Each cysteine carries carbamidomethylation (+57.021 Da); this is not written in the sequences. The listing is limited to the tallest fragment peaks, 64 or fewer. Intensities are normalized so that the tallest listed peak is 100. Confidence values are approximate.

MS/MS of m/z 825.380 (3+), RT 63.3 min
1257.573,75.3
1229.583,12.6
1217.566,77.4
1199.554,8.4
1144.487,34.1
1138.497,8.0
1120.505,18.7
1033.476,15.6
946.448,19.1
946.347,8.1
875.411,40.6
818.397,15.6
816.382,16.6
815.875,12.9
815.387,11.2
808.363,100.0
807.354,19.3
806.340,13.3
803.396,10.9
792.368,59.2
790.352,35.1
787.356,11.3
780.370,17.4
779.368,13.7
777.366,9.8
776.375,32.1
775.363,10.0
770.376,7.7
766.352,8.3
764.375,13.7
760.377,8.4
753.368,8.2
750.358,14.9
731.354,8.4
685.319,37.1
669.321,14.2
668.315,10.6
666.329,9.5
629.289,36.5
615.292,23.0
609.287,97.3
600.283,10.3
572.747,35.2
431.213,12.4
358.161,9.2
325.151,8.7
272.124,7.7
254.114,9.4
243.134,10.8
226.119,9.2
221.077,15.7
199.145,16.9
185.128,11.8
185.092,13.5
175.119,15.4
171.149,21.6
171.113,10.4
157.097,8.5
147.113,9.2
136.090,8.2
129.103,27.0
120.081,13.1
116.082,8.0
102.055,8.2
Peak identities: 221.077: y2; 431.213: y4; 731.354: y7; 818.397: y8; 875.411: y9; 946.448: y10; 1033.476: y11; 1120.505: y12; 1217.566: y13; 609.287: y13^2; 1138.497: y23^2; 199.145: b2; 770.376: b7; 1144.487: b11; 572.747: b11^2; 1257.573: b12; 629.289: b12^2; 1199.554: y13-18; 600.283: y13-18^2; 171.149: a2; 1229.583: a12; 129.103: int(VG-28); 157.097: int(VG); 185.092: int(PS); 272.124: int(VGD); 102.055: Imm-E
Top hit: VVGDRENGSDN[Deamidated]LPSSAGSGDKPLSD (confidence 55%); else VVGDREN[Deamidated]GSDNLPSSAGSGDKPLSD (confidence 40%)
Positional isomers that this scan does not fully resolve.
Measured neutral mass: 2473.118 Da

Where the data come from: Biological source: Homo sapiens. The peptide ions were fragmented by HCD.